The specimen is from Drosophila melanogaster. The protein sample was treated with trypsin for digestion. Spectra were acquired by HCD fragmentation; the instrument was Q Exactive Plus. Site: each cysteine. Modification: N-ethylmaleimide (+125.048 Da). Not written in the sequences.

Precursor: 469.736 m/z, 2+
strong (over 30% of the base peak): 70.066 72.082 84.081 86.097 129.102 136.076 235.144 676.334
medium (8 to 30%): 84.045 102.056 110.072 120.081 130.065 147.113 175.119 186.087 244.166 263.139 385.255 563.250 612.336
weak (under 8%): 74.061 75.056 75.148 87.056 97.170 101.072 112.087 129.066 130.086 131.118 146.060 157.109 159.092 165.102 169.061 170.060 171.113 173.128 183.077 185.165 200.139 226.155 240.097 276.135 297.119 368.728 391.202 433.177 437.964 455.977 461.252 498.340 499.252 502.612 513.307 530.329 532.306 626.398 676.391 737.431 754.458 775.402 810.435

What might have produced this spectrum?
#1 YVLGDM(ox)PK | 99%

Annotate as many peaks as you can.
{"y1": 147.113, "y2": 244.166, "y3": 391.202, "y5": 563.250, "y6": 676.334, "y7": 775.402, "b2": 263.139, "y1-18": 129.102, "y1-17": 130.086, "y2-18": 226.155, "y5-64": 499.252, "y6-64": 612.336, "a2": 235.144, "LG internal": 171.113, "LGDM(ox) internal": 433.177, "immonium P": 70.066, "immonium V": 72.082, "immonium K-17": 84.081, "immonium L/I": 86.097, "immonium Y": 136.076}

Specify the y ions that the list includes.
y1, y2, y3, y5, y6 and y7.

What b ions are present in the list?
b2.